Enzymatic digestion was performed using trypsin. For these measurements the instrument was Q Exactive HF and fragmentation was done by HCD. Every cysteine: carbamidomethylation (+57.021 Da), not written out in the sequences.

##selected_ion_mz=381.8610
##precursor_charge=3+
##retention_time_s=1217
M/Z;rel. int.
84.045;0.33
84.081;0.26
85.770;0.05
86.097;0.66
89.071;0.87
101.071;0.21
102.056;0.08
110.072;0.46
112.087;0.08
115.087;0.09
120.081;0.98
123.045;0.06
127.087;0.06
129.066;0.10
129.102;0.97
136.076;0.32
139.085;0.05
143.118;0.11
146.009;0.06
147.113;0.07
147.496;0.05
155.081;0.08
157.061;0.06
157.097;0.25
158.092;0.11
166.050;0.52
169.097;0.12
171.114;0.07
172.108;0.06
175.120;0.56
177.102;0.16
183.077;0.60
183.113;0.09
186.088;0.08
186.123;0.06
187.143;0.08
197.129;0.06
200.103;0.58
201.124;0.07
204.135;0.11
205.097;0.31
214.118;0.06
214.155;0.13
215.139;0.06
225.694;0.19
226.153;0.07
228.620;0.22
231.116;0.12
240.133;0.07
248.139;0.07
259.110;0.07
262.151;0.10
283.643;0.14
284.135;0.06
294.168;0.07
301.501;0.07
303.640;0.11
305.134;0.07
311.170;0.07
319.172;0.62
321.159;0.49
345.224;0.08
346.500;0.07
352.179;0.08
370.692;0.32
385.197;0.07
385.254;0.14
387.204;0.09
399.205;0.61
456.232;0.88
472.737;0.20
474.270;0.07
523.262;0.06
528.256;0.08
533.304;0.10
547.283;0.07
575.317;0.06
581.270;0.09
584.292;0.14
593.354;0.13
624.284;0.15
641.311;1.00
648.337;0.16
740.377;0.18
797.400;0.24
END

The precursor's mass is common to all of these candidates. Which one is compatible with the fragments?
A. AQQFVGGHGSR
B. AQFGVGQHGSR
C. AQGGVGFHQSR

Choice B, AQFGVGQHGSR. Matched b and y ions per candidate: 7 for A, 14 for B and 4 for C.

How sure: 99%
Ions assigned: 84.045: imm(Q-NH3), 101.071: imm(Q), 110.072: imm(H), 112.087: imm(R-NH3), 120.081: imm(F), 129.102: int. GV-CO, 157.097: int. GV, 158.092: y1-NH3, 172.108: a2, 175.120: y1, 177.102: int. FG-CO, 183.077: b2-NH3, 186.088: int. GQ, 200.103: b2, 205.097: int. FG, 214.118: int. GVG, 228.620: y4++, 262.151: y2, 283.643: y5-H2O++, 284.135: y5-NH3++, 319.172: y3, 321.159: y6++, 370.692: y7++, 399.205: y8++, 456.232: y4, 472.737: y9++, 528.256: y10-NH3++, 584.292: y5, 624.284: y6-NH3, 641.311: y6, 740.377: y7, 797.400: y8